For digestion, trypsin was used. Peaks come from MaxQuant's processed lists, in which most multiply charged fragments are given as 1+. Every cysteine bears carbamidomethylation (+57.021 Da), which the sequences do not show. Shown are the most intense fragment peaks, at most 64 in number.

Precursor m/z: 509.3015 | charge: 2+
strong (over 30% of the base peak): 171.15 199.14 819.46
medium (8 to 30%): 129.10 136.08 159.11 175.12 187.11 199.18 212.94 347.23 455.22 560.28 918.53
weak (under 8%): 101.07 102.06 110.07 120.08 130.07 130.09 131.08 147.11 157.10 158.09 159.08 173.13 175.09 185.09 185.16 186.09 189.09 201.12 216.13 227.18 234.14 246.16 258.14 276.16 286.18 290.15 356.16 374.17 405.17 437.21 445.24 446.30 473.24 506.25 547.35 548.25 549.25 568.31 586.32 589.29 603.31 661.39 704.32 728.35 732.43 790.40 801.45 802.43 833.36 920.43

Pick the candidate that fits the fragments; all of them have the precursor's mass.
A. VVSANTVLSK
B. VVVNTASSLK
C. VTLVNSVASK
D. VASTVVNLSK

A, peptide VVSANTVLSK.

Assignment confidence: 99%
Explained peaks:
m/z 129.10: y_1-H2O
m/z 130.09: y_1-NH3
m/z 131.08: int. SA-CO
m/z 147.11: y_1
m/z 158.09: int. AN-CO
m/z 159.08: int. SA
m/z 159.11: int. VS-CO
m/z 171.15: a_2
m/z 173.13: int. TV-CO
m/z 186.09: int. AN
m/z 187.11: int. VS
m/z 199.14: b_2
m/z 201.12: int. TV
m/z 216.13: y_2-H2O
m/z 234.14: y_2
m/z 258.14: int. VSA
m/z 286.18: b_3
m/z 347.23: y_3
m/z 374.17: int. SANT
m/z 446.30: y_4
m/z 547.35: y_5
m/z 661.39: y_6
m/z 732.43: y_7
m/z 801.45: y_8-H2O
m/z 802.43: y_8-NH3
m/z 819.46: y_8
m/z 918.53: y_9